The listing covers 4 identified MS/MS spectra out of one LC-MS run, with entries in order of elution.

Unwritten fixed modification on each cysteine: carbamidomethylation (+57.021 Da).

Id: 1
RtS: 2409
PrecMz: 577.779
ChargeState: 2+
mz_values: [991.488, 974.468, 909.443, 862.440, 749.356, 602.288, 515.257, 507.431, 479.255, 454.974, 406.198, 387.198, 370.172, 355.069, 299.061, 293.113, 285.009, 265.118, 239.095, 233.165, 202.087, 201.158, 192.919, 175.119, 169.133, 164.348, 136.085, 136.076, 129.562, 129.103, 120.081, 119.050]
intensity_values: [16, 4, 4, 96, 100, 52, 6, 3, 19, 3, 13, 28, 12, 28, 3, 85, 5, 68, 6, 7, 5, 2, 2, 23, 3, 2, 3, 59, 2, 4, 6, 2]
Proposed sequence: YEIFSQPDR - high, 99%
Labelled peaks:
120.081 Imm-F
136.076 Imm-Y
175.119 y1
265.118 a2
293.113 b2
370.172 y3-NH3
387.198 y3
406.198 b3
515.257 y4
602.288 y5
749.356 y6
862.440 y7
991.488 y8

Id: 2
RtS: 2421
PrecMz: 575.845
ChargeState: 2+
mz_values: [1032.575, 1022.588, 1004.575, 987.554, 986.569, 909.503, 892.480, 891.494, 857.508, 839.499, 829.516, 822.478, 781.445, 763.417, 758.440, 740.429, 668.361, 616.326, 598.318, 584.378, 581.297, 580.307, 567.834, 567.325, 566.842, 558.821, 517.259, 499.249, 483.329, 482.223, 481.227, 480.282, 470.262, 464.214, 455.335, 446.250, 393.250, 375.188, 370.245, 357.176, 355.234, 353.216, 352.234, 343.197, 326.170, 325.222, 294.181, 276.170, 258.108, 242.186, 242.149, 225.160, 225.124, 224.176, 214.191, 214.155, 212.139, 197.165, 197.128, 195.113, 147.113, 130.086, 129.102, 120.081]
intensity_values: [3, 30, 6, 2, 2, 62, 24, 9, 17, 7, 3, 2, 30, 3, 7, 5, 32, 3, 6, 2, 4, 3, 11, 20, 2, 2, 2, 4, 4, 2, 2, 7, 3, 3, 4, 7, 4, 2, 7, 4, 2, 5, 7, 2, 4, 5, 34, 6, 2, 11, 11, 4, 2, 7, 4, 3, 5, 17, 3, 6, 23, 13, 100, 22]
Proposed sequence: KIQITSSVFK - high, 99%
Labelled peaks:
120.081 Imm-F
129.102 y1-H2O
130.086 y1-NH3
147.113 y1
214.155 internal-IQ-CO
214.191 a2
224.176 b2-H2O
225.160 b2-NH3
242.149 internal-IQ
242.186 b2
276.170 y2-H2O
294.181 y2
326.170 y6-NH3++
343.197 internal-QIT
352.234 b3-H2O
353.216 b3-NH3
355.234 internal-IQI
370.245 b3
375.188 internal-TSSV
393.250 y3
446.250 y8-H2O++
455.335 a4
480.282 y4
483.329 b4
566.842 precursor-H2O++
584.378 b5
668.361 y6
740.429 b7-H2O
758.440 b7
781.445 y7
829.516 a8
839.499 b8-H2O
857.508 b8
891.494 y8-H2O
892.480 y8-NH3
909.503 y8
986.569 b9-H2O
987.554 b9-NH3
1004.575 b9
1022.588 y9

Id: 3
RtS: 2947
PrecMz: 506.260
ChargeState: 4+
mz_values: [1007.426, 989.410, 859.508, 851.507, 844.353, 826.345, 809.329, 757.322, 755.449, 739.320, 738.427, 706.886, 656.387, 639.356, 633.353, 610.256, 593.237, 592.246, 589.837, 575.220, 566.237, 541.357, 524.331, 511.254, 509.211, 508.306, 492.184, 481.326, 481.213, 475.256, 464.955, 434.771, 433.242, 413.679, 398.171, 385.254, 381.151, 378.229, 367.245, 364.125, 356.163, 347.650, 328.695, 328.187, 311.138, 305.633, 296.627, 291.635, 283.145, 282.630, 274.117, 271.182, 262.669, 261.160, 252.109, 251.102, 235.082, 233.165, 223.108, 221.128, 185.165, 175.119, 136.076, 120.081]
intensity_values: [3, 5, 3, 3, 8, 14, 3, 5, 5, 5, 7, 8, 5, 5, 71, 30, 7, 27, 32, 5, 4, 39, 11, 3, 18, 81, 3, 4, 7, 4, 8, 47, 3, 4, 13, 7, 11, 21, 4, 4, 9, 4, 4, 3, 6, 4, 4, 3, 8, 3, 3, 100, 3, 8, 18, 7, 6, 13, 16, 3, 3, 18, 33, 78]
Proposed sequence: NHEQTFSYFIVDPIRR - high, 99%
Labelled peaks:
120.081 Imm-F
136.076 Imm-Y
175.119 y1
223.108 internal-SY-CO
233.165 internal-FI-CO
235.082 b2-NH3
251.102 internal-SY
252.109 b2
261.160 internal-FI
262.669 y4-NH3++
271.182 y4++
283.145 internal-YF-CO
296.627 b5-H2O++
305.633 b5++
311.138 internal-YF
328.187 internal-IVD
328.695 y5++
364.125 b3-NH3
367.245 internal-PIR
378.229 y6++
381.151 b3
398.171 internal-FSY
413.679 b7-H2O++
434.771 y7++
475.256 internal-FIVD
481.213 a4
492.184 b4-NH3
508.306 y8++
509.211 b4
511.254 internal-SYFI
524.331 y4-NH3
541.357 y4
589.837 y9++
592.246 b5-H2O
610.256 b5
633.353 y10++
639.356 y5-NH3
656.387 y5
706.886 y11++
738.427 y6-NH3
739.320 b6-H2O
755.449 y6
757.322 b6
826.345 b7-H2O
844.353 b7
851.507 y7-NH3
989.410 b8-H2O
1007.426 b8

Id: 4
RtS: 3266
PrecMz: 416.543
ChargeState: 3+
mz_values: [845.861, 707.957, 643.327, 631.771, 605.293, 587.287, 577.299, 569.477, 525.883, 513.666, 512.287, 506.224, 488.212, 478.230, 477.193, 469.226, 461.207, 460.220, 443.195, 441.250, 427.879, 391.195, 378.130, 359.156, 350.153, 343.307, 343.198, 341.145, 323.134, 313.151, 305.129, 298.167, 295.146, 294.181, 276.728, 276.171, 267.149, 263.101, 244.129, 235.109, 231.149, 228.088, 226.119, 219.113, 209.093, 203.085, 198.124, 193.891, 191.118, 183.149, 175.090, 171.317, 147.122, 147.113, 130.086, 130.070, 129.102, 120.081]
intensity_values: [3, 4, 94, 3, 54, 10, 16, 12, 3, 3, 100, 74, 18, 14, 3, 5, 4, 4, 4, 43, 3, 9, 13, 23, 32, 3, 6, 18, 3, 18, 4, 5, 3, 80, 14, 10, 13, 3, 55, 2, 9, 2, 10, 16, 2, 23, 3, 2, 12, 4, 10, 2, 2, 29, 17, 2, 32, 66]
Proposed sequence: KDDFVMAFFK - high, 99%
Labelled peaks:
120.081 Imm-F
129.102 y1-H2O
130.086 y1-NH3
147.113 y1
175.090 internal-MA-CO
191.118 internal-AF-CO
203.085 internal-MA
219.113 internal-AF
226.119 b2-H2O
235.109 internal-DF-CO
244.129 b2
263.101 internal-DF
267.149 internal-FF-CO
276.171 y2-H2O
294.181 y2
295.146 internal-FF
341.145 b3-H2O
350.153 internal-MAF
359.156 b3
378.130 internal-DDF
441.250 y3
478.230 a4
488.212 b4-H2O
506.224 b4
512.287 y4
577.299 a5
587.287 b5-H2O
605.293 b5
643.327 y5

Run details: The biological source of the sample is Homo sapiens. Enzyme: trypsin. Fragmentation used: HCD.